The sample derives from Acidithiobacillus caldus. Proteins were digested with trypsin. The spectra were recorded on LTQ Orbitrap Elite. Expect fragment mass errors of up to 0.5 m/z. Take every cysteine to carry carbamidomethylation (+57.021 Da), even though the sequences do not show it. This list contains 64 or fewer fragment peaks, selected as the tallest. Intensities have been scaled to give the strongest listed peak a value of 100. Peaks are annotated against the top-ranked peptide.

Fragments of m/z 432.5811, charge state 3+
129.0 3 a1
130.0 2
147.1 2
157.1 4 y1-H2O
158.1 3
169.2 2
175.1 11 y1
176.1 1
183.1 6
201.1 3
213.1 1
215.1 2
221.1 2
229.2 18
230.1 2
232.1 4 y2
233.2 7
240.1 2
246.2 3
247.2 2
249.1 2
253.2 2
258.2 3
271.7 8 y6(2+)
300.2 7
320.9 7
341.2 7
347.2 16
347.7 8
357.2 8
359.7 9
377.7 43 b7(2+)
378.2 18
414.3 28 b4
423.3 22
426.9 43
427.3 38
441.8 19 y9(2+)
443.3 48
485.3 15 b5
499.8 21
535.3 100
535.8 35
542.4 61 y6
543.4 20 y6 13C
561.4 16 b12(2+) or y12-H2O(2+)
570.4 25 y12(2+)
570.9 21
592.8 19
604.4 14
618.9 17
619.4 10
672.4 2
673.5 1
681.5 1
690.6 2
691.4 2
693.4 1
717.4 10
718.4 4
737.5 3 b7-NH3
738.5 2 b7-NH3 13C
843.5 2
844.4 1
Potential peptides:
* RAGEALRPAAAGR - 99%
Modifications: none; Calculated monoisotopic mass: 1294.7218 Da; Precursor error: -0.3 ppm; Share of listed intensity explained: 32%; Backbone bonds with an ion: 6 of 12; Observed mass: 1294.721 Da; Order not shown by the fragments: A2-E4, L6-R7, P8-A11